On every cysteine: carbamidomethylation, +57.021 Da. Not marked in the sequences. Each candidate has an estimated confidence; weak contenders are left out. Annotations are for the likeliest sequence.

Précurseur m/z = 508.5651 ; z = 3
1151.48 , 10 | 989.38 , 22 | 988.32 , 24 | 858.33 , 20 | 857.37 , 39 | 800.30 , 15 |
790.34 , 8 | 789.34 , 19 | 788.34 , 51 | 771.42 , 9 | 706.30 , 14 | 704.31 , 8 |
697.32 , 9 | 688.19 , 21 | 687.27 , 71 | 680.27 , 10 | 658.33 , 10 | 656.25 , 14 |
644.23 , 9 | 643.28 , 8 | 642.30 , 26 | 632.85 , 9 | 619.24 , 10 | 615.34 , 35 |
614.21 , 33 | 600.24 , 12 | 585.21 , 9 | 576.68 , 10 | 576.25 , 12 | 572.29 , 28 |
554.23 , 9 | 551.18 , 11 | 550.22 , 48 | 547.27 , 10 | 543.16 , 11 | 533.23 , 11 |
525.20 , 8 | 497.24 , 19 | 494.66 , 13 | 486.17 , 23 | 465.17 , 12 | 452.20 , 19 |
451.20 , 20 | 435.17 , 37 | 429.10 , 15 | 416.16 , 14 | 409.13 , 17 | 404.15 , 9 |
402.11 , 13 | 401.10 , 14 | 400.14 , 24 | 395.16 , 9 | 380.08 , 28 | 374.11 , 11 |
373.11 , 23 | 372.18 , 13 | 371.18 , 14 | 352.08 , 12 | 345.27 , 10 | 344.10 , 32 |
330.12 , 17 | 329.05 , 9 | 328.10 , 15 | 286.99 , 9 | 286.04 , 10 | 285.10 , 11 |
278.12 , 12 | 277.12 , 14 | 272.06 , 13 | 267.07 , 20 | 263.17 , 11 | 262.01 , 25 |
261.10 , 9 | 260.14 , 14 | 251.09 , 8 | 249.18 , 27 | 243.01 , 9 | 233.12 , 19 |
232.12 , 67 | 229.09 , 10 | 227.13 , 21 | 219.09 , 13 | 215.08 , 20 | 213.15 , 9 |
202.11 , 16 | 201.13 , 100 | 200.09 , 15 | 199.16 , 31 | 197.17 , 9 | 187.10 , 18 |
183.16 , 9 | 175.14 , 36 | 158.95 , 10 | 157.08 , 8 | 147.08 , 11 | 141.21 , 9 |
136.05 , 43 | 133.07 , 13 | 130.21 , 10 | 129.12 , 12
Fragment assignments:
* 175.14 = y1
* 435.17 = y3
* 550.22 = y4
* 687.27 = y5
* 344.10 = y5++
* 800.30 = y6
* 857.37 = y7
* 429.10 = y7++
* 988.32 = y8
* 494.66 = y8++
* 1151.48 = y9
* 576.25 = y9++
* 632.85 = y10++
* 260.14 = b2
* 373.11 = b3
* 157.08 = y1-H2O
* 533.23 = y4-NH3
* 706.30 = b6-H2O
* 232.12 = a2
* 136.05 = immonium Y
* 551.18 = y4 isotope
* 688.19 = y5 isotope
* 858.33 = y7 isotope
Proposed sequence: CVIYMGIHDMER (confidence 99%)
Calculated monoisotopic mass: 1522.6731 Da
Error: +0.3 ppm
Intensity explained: 33%
Protein: Tryptophan synthase beta chain (trpB, Q118P8)
Residues: 147-158
Organism: Trichodesmium erythraeum
Observed mass: 1522.673 Da

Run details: Sample source (organism): Trichodesmium erythraeum IMS101. Sample conditions: strain: IMS101. Protease for the digest: trypsin. MS used: Orbitrap Fusion. Expect fragment mass errors of up to 0.5 m/z.